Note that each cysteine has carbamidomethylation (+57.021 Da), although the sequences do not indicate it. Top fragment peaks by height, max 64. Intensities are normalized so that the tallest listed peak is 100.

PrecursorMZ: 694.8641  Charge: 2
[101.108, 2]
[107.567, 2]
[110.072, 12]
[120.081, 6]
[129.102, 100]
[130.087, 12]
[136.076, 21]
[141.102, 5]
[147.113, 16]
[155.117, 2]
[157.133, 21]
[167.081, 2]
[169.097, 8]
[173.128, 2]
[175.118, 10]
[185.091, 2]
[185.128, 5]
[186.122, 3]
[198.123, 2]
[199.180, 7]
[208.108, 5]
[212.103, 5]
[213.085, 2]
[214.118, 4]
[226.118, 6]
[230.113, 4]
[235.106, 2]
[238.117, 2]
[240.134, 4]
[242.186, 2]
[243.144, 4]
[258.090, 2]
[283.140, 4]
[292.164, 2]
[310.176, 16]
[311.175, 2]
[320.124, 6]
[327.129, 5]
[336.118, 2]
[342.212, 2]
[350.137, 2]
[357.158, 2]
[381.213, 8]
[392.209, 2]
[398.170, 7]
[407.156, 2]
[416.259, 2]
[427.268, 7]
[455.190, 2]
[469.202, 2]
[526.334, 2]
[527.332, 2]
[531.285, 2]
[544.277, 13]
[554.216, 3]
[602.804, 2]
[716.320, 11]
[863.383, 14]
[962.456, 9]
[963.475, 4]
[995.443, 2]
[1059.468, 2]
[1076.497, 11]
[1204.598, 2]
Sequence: AIKNVFGDYAYK
ID confidence: 99%
Modified residues: none
Elemental formula: C66H97N15O18
Precursor error: +0.0 ppm
Precursor neutral mass: 1387.714 Da
Residues whose order the peaks leave open: A1-I2, G7-D8
Annotation:
[101.108, 2] = imm K
[107.567, 2] = none
[110.072, 12] = none
[120.081, 6] = imm F
[129.102, 100] = y1-H2O
[130.087, 12] = y1-NH3
[136.076, 21] = imm Y
[141.102, 5] = none
[147.113, 16] = y1
[155.117, 2] = none
[157.133, 21] = a2
[167.081, 2] = none
[169.097, 8] = none
[173.128, 2] = none
[175.118, 10] = none
[185.091, 2] = none
[185.128, 5] = b2
[186.122, 3] = NV-CO internal
[198.123, 2] = none
[199.180, 7] = none
[208.108, 5] = none
[212.103, 5] = none
[213.085, 2] = none
[214.118, 4] = NV internal
[226.118, 6] = none
[230.113, 4] = none
[235.106, 2] = YA internal
[238.117, 2] = none
[240.134, 4] = none
[242.186, 2] = IK internal
[243.144, 4] = KN internal
[258.090, 2] = none
[283.140, 4] = none
[292.164, 2] = y2-H2O
[310.176, 16] = y2
[311.175, 2] = none
[320.124, 6] = FGD internal
[327.129, 5] = none
[336.118, 2] = GDY internal
[342.212, 2] = KNV internal
[350.137, 2] = DYA internal
[357.158, 2] = none
[381.213, 8] = y3
[392.209, 2] = none
[398.170, 7] = YAY internal
[407.156, 2] = GDYA internal
[416.259, 2] = none
[427.268, 7] = b4
[455.190, 2] = none
[469.202, 2] = none
[526.334, 2] = b5
[527.332, 2] = none
[531.285, 2] = none
[544.277, 13] = y4
[554.216, 3] = none
[602.804, 2] = y10 2+
[716.320, 11] = y6
[863.383, 14] = y7
[962.456, 9] = y8
[963.475, 4] = none
[995.443, 2] = none
[1059.468, 2] = y9-NH3
[1076.497, 11] = y9
[1204.598, 2] = y10

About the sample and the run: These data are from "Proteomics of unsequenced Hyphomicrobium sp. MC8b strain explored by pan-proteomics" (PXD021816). The sample was sourced from Hyphomicrobium sp. MC8b. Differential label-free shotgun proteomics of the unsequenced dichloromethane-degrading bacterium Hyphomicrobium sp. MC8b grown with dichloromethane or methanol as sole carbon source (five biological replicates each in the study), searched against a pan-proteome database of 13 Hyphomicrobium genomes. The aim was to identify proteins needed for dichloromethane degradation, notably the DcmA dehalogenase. Conditions of this sample: strain: MC8b; material: cells; medium: mineral minimal medium; time: exponential phase; genome: PRJEB40967. Digest: trypsin. The instrument was Q Exactive HF.